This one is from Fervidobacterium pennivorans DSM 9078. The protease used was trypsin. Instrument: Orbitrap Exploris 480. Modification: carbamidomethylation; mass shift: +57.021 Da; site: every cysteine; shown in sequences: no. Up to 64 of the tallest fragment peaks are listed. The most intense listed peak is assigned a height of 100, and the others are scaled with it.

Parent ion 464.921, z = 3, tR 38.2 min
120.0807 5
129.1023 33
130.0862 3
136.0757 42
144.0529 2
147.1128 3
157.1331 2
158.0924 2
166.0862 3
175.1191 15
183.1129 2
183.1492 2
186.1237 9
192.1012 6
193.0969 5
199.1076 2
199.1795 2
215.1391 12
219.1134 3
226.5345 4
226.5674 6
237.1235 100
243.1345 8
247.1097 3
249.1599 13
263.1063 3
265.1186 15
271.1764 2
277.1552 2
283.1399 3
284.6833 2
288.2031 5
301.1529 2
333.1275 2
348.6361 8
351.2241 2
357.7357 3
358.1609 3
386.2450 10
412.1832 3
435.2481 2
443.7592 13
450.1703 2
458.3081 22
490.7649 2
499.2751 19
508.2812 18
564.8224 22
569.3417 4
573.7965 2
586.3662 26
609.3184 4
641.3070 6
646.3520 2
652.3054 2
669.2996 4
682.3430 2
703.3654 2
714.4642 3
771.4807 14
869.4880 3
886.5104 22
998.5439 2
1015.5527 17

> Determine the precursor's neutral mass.
Mass (neutral) 1391.741 Da, computed as (m/z − 1.00728) × 3.

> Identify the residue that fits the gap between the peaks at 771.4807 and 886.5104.
A gap of 115.0297 fits aspartate (D), residue mass 115.0269.

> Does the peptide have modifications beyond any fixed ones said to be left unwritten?
No, nothing to report.

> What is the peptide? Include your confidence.
TYIEDGKQGILR
P(correct): 99%
Other possibilities: none found

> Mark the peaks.
136.08 = imm(Y) | 158.09 = y1-NH3 | 175.12 = y1 | 186.12 = int. GK | 215.14 = int. IE-CO | 237.12 = a2 | 243.13 = int. IE | 247.11 = b2-H2O | 249.16 = int. YI-CO | 265.12 = b2 | 271.18 = y2-NH3 | 277.16 = int. YI | 288.20 = y2 | 301.15 = int. DGK | 357.74 = y6(2+) | 358.16 = int. IED | 386.25 = y7(2+) | 435.25 = y8-NH3(2+) | 443.76 = y8(2+) | 458.31 = y4 | 499.28 = y9-H2O(2+) | 508.28 = y9(2+) | 564.82 = y10(2+) | 569.34 = y5-NH3 | 586.37 = y5 | 646.35 = y11(2+) | 714.46 = y6 | 771.48 = y7 | 869.49 = y8-NH3 | 886.51 = y8 | 1015.55 = y9